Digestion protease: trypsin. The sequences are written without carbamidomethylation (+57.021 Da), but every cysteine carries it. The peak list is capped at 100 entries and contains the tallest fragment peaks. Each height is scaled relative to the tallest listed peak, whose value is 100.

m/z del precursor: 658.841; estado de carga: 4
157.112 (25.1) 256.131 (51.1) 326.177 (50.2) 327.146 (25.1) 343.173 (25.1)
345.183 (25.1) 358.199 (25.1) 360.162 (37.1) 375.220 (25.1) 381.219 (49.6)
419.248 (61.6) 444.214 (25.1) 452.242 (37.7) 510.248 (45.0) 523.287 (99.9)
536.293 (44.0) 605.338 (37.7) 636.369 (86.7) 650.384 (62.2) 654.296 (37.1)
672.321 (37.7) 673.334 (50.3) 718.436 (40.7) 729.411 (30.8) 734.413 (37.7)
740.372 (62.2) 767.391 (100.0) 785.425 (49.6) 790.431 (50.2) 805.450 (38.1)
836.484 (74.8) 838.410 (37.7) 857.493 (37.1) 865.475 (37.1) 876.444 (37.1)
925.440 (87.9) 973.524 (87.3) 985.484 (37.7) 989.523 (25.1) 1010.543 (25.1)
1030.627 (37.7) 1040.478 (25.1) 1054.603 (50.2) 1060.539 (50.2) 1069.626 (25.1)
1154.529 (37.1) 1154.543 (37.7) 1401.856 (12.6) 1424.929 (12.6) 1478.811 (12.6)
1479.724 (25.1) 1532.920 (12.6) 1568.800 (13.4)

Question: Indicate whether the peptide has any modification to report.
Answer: Nope.

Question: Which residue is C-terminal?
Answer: Lysine, K.

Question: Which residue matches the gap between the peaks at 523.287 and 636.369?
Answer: The gap is 113.082, which matches leucine or isoleucine (L/I), residue mass 113.084.

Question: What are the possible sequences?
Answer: GIHCAIDASQTPDIVFASILAAFSK 99%

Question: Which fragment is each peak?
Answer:
- y5, 523.287
- b9, 925.440
- y6, 636.369
- y8, 836.484
- b14^2, 740.372
- int PDI, 326.177
- y15^2, 790.431
- y10, 1054.603
- y3, 381.219
- y4, 452.242
- b8, 838.410
- y22-17^2, 1154.543
- b11, 1154.529
- y7^2, 375.220
- b14, 1479.724
- y14, 1478.811

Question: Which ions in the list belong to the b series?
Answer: b8, b9, b11 and b14.

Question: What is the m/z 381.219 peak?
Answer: m/z 381.219 is assigned as y3, that is, the last 3 residues (FSK), charge 1+.